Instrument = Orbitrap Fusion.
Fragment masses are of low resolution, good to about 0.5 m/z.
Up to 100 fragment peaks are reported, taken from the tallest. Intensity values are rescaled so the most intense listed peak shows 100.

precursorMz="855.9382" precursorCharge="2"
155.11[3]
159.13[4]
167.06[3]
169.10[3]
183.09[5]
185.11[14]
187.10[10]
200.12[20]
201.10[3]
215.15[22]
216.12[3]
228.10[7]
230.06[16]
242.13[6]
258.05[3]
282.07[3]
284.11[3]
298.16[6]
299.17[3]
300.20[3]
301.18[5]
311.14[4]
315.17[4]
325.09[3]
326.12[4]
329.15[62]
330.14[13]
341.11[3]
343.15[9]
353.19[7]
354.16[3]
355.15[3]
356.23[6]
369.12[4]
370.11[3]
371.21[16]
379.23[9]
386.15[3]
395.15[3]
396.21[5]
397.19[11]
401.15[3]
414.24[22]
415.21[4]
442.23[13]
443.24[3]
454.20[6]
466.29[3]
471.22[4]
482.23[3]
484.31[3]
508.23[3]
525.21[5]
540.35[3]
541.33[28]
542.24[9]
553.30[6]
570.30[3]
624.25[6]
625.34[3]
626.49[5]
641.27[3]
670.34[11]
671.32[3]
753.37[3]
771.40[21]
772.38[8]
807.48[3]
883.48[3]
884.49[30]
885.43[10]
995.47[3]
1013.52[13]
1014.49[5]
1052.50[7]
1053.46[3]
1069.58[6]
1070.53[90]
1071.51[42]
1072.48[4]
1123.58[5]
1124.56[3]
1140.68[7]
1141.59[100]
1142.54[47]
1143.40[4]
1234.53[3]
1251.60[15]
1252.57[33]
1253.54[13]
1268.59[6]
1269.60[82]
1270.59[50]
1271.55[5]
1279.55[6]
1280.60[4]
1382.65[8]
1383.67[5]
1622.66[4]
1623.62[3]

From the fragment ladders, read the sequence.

Precursor m/z 855.9382, charge 2+, neutral mass 1709.862 Da.

y ladder, starting at 19.018 for water plus a proton, read from the C-terminus:
y ion 185.11: +166.09 = an unresolved gap
y ion 371.21: +186.10 = W
y ion 484.31: +113.10 = L/I
y ion 541.33: +57.02 = G
y ion 670.34: +129.01 = E
y ion 771.40: +101.06 = T
y ion 884.49: +113.09 = L/I
y ion 1013.52: +129.03 = E
y ion 1070.53: +57.01 = G
y ion 1141.59: +71.06 = A
y ion 1269.60: +128.01 = K/Q
y ion 1382.65: +113.05 = L/I
Going from the last y ion to the whole peptide (MH+): 328.22 = an unresolved gap

b series | from N-terminus | start H+ (1.007):
b2 215.15: +214.14 = perhaps D + V, or L/I + T (order unknown)
b3 329.15: +114.00 = N
b4 442.23: +113.08 = L/I
b5 570.30: +128.07 = K/Q
b6 641.27: +70.97 = A

That gives (214.14 Da)NL(K/Q)AGELTEGLW(166.09 Da); these steps do not settle the rest. Any L could be I.

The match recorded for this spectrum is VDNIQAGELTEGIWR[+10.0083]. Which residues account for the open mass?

214.14: VD, 214.095 by calculation
166.09: R[+10.0083], 166.109 by calculation
Whole peptide: calculated 1709.861 Da, measured 1709.862.

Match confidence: 0.99
What each peak is: 185.11 = y1, 371.21 = y2, 484.31 = y3, 541.33 = y4, 670.34 = y5, 771.40 = y6, 884.49 = y7, 1013.52 = y8, 1070.53 = y9, 1141.59 = y10, 1269.60 = y11, 1382.65 = y12, 215.15 = b2, 329.15 = b3, 442.23 = b4, 570.30 = b5, 641.27 = b6, 167.06 = y1-H2O, 353.19 = y2-H2O, 466.29 = y3-H2O, 753.37 = y6-H2O, 995.47 = y8-H2O, 1052.50 = y9-H2O, 1123.58 = y10-H2O, 1251.60 = y11-H2O, 311.14 = b3-H2O, 553.30 = b5-NH3, 624.25 = b6-NH3, 187.10 = a2, 301.18 = a3, 414.24 = a4, 159.13 = immonium W, 443.24 = b4 iso1, 542.24 = y4 iso1, 625.34 = b6-NH3 iso1, 671.32 = y5 iso1, 772.38 = y6 iso1, 885.43 = y7 iso1, 1014.49 = y8 iso1, 1071.51 = y9 iso1, 1142.54 = y10 iso1, 1270.59 = y11 iso1, 1383.67 = y12 iso1